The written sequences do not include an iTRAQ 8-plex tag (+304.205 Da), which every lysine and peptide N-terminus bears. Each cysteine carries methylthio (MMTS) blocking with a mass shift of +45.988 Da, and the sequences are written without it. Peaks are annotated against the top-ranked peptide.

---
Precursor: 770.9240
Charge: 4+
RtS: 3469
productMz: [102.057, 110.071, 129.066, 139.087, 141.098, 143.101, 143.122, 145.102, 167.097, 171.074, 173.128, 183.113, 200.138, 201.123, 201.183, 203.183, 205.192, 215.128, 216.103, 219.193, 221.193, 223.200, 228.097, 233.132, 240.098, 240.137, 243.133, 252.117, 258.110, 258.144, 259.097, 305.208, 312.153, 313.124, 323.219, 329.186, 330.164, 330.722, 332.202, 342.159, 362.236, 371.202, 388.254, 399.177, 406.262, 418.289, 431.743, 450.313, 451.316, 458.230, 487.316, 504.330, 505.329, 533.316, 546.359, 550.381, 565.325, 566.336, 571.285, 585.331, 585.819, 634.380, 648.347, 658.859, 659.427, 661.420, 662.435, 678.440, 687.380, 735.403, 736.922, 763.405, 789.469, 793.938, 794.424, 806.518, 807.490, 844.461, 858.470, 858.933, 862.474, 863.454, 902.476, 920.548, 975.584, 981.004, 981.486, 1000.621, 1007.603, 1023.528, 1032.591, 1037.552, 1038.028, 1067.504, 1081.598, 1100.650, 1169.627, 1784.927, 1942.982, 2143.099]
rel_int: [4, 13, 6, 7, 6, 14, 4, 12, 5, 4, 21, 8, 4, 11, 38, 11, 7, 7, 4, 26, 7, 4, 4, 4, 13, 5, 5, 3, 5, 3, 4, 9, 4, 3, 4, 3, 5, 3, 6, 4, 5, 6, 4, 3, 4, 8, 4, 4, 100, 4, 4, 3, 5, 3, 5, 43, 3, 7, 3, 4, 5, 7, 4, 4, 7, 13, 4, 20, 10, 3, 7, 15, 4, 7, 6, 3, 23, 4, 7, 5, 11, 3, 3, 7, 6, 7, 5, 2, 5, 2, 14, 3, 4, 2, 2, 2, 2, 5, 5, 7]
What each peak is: 451.316 [y1+], 550.381 [y2+], 678.440 [y3+], 807.490 [y4+], 1007.603 [y6+], 406.262 [b1+], 505.329 [b2+], 634.380 [b3+], 763.405 [b4+], 862.474 [b5+], 975.584 [b6+], 1032.591 [b7+], 1169.627 [b8+], 585.331 [b8++], 658.859 [b9++], 687.380 [b10++], 793.938 [b12++], 981.004 [b16++], 1037.552 [b17++], 661.420 [y3-NH3+], 789.469 [y4-H2O+], 487.316 [b2-H2O+], 844.461 [b5-H2O+], 1784.927 [b14-H2O+], 1942.982 [b16-H2O+], 2143.099 [b18-H2O+], 173.128 [LS-CO internal], 183.113 [LS-H2O internal], 201.123 [LS internal], 240.098 [EQ-H2O internal], 240.137 [GLS-H2O internal], 243.133 [LE internal], 258.110 [EQ internal], 258.144 [GLS internal], 342.159 [GHF internal], 399.177 [GHFG internal], 110.071 [immonium H]
Suggested sequence: TVEEVLGHFGVNESTGLSLEQVK
Posterior probability: 0.99
PTMs: only the fixed ones
Formula: C122[13C]14H222N34[15N]2O44
Calculated monoisotopic mass: 3079.6651 Da
Backbone bonds with an ion: 17 of 22
Protein's organism: Homo sapiens
Residues the ladder does not order: V11-N12, E13-G16, S18-L19

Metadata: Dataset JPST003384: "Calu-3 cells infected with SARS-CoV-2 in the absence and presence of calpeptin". The material is from Homo sapiens. Proteolysis was carried out with trypsin. Acquisition instrument: TripleTOF 5600.